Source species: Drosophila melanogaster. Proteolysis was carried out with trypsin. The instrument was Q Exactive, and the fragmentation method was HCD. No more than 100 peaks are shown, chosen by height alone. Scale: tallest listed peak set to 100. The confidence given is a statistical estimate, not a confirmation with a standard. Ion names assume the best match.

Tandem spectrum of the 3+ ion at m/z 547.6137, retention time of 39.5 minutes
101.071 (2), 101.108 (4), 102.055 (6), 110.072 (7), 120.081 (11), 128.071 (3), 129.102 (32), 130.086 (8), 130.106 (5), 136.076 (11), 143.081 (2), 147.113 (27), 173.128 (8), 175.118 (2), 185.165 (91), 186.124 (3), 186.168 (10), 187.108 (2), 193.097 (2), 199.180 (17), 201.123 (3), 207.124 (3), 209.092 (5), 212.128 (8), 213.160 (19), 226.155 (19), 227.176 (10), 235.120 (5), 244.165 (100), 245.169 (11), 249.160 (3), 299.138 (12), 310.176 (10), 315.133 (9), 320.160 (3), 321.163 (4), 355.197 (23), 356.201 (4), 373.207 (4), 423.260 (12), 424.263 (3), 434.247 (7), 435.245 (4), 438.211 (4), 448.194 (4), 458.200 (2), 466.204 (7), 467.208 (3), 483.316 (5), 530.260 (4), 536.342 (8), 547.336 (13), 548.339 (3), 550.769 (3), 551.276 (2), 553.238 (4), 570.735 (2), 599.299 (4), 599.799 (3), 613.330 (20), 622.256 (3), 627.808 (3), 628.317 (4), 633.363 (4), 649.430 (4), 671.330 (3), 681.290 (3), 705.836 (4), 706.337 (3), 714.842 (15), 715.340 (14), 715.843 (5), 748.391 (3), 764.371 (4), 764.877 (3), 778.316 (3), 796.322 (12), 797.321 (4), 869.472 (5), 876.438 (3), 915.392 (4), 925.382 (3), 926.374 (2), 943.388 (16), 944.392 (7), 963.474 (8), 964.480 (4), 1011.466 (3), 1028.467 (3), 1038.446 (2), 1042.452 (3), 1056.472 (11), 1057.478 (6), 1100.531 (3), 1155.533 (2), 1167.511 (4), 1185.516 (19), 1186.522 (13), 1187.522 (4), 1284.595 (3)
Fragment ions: 244.165 y2, 185.165 a2, 129.102 y1-H2O, 147.113 y1, 355.197 y3-H2O, 226.155 y2-H2O, 213.160 b2, 714.842 y13²⁺, 715.340 y13²⁺ iso1, 245.169 y2 iso1, 120.081 immonium F, 186.168 a2 iso1, 130.086 y1-NH3, 963.474 y8, 110.072 immonium H, 102.055 immonium E, 715.843 y13²⁺ iso2, 235.120 int. PH, 130.106 y1-H2O iso1, 356.201 y3-H2O iso1, 599.299 y10²⁺, 101.108 immonium K, 373.207 y3, 633.363 y5, 964.480 y8 iso1, 705.836 y13-H2O²⁺, 764.371 y14²⁺, 671.330 y12²⁺, 550.769 y9²⁺, 599.799 y10²⁺ iso1, 627.808 y11²⁺, 748.391 y6, 876.438 y7, 706.337 y13-H2O²⁺ iso1, 1100.531 y9, 764.877 y14²⁺ iso1, 207.124 int. PH-CO, 551.276 y9²⁺ iso1, 101.071 immonium Q, 1155.533 b11, 187.108 y3²⁺
Peptide: LVSSGPHSQDFIEPK (confidence 0.99)
Explained intensity: 57%
Protein match: LD29322p (Dmel\CG8507, Q9VH64)
Taxon: Drosophila melanogaster
Observed mass: 1639.819 Da
Order not fixed by the main ion series: none